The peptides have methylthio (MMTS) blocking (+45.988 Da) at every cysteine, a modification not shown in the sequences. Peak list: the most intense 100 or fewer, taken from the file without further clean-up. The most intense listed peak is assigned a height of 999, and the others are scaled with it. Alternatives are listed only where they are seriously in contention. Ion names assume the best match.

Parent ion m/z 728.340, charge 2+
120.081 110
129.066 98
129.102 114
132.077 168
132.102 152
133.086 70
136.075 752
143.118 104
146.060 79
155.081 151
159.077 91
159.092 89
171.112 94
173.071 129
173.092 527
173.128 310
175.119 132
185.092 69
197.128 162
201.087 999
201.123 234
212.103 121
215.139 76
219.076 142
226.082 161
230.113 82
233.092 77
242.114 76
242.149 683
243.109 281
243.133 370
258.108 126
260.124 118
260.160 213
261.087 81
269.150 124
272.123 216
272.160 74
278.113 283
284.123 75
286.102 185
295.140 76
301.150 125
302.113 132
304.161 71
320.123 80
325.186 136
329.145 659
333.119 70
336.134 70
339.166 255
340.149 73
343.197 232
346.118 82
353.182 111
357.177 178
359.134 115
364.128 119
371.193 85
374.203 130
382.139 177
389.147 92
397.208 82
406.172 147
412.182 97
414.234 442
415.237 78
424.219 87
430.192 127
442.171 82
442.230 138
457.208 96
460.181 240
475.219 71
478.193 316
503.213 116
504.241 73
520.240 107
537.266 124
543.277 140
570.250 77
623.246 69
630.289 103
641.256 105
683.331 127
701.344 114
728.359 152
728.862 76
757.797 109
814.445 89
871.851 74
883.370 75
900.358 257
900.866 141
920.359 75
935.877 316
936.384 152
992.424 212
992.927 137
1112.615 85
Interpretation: no confident match

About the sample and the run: The sample under study is from Marchantia polymorpha. Protease: trypsin. MS instrument: Orbitrap Exploris 480 | fragmentation: HCD.